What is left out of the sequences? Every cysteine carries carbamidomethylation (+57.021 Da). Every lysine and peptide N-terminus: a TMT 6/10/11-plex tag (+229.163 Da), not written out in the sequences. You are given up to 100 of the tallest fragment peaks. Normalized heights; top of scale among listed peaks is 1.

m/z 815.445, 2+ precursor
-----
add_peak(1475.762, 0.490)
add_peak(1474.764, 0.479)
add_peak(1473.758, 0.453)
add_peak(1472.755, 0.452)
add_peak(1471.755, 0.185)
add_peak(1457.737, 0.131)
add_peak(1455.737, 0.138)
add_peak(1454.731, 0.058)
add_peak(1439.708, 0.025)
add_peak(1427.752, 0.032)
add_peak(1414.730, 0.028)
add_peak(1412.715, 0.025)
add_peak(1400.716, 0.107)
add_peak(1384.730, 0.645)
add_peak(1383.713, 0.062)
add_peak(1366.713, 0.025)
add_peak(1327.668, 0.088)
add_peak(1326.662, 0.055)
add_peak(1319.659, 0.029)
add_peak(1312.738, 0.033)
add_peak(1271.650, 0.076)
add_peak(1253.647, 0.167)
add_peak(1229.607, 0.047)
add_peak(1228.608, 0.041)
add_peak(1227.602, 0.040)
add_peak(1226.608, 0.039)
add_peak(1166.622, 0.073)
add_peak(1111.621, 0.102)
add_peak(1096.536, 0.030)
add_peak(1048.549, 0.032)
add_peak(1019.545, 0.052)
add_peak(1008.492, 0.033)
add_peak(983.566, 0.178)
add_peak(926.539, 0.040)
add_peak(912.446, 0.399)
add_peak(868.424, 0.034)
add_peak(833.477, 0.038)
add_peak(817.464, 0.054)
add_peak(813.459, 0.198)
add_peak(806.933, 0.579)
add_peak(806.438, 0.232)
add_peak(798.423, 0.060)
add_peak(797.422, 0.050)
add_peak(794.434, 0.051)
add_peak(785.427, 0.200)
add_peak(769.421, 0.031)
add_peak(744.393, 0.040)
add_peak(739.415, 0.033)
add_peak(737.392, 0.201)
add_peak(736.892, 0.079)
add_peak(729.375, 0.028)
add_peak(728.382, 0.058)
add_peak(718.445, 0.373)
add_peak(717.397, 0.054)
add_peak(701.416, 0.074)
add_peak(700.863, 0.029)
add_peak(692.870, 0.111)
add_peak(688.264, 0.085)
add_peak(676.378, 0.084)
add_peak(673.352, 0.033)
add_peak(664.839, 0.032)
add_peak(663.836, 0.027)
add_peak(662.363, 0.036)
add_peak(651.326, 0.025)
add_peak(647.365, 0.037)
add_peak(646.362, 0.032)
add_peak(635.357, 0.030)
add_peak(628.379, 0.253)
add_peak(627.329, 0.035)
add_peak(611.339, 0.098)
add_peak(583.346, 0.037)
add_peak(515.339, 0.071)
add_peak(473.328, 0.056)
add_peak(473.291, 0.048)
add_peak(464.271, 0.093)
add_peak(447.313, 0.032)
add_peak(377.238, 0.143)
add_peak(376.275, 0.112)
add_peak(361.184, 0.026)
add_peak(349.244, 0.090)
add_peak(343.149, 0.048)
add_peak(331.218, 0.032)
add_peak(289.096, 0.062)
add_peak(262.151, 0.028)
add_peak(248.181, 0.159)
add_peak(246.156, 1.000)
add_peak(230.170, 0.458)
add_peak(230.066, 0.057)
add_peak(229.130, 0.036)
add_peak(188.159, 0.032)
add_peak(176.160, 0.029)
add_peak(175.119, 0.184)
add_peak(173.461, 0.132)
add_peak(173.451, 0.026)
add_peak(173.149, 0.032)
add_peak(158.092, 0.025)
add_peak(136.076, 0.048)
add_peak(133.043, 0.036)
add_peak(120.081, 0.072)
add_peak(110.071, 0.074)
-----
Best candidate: FSFWDKDAR
Confidence in the match: secure
Modified residues: only the fixed ones; Chemical formula: C71[13C]8H114N16[15N]2O19; Calculated mass: 1628.8717 Da; Bond coverage: 8 of 8; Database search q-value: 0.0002; Protein match: mRNA export factor RAE1 (RAE1, P78406); Organism: Homo sapiens
Assignments: 120.081 F immonium | 158.092 y1-NH3 | 175.119 y1 | 229.130 y2-NH3 | 230.170 cleaved tag | 246.156 y2 | 349.244 a1 | 361.184 y3 | 377.238 b1 | 464.271 b2 | 473.291 internal DK | 583.346 a3 | 611.339 b3 | 627.329 y8 2+ | 635.357 b6 2+ | 692.870 b7 2+ | 701.416 y4-NH3 | 718.445 y4 | 728.382 b8 2+ | 769.421 a4 | 797.422 b4 | 806.438 p-H2O 2+ | 806.933 p-NH3 2+ | 912.446 b5 | 1019.545 y6 | 1166.622 y7 | 1253.647 y8 | 1366.713 b7-H2O | 1384.730 b7

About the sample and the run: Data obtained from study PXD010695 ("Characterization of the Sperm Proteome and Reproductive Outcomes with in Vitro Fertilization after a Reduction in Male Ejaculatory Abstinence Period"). Species: Homo sapiens. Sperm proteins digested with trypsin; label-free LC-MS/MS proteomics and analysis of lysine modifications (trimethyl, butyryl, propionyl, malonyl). Sample details: material: sperm from semen; clinical group: normal. Digestion protease: trypsin. Fragment spectra were generated by HCD and measured on Orbitrap Fusion.